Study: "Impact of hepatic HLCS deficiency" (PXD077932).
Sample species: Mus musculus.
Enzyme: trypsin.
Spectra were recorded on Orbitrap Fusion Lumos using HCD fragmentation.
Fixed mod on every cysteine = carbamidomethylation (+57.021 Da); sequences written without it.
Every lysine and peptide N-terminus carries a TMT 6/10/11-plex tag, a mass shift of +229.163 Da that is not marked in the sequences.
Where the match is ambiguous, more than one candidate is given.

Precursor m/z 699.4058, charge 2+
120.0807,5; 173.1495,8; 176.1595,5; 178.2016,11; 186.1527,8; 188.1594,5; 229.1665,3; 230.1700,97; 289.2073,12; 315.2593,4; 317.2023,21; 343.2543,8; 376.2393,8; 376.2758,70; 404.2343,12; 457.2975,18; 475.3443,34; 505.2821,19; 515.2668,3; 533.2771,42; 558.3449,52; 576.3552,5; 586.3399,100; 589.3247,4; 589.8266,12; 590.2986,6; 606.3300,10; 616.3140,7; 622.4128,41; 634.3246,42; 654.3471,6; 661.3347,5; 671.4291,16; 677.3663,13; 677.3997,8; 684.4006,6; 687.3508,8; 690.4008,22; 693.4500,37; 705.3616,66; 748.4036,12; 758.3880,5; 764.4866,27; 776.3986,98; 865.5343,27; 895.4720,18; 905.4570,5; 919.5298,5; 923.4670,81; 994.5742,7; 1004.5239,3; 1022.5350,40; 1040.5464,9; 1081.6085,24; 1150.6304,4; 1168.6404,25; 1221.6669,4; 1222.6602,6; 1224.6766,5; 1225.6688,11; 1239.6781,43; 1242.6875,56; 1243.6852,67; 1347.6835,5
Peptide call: SSETAAFVK, very high
Mass error: +0.2 ppm | Share of listed intensity explained: 63% | Bonds covered: 8 of 8 | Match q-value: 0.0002 | From protein: Retinoid-inducible serine carboxypeptidase (Scpep1, Q920A5) | Location: 408-416 | Precursor neutral mass: 1396.797 Da | Order not shown by the fragments: none
Peak labels:
120.0807  imm. F
230.1700  cleaved tag
289.2073  a1
317.2023  b1
376.2393  a2
376.2758  y1
404.2343  b2
475.3443  y2
505.2821  a3
515.2668  b3-H2O
533.2771  b3
606.3300  a4
616.3140  b4-H2O
622.4128  y3
634.3246  b4
677.3663  a5
687.3508  b5-H2O
690.4008  precursor-H2O^2
693.4500  y4
705.3616  b5
748.4036  a6
758.3880  b6-H2O
764.4866  y5
776.3986  b6
865.5343  y6
895.4720  a7
905.4570  b7-H2O
923.4670  b7
994.5742  y7
1004.5239  b8-H2O
1022.5350  b8
1081.6085  y8
Probably co-isolated: YKPESDELTAEK [z=3] - y3 576.3552, y4 677.3997, y6 919.5298, y10 1347.6835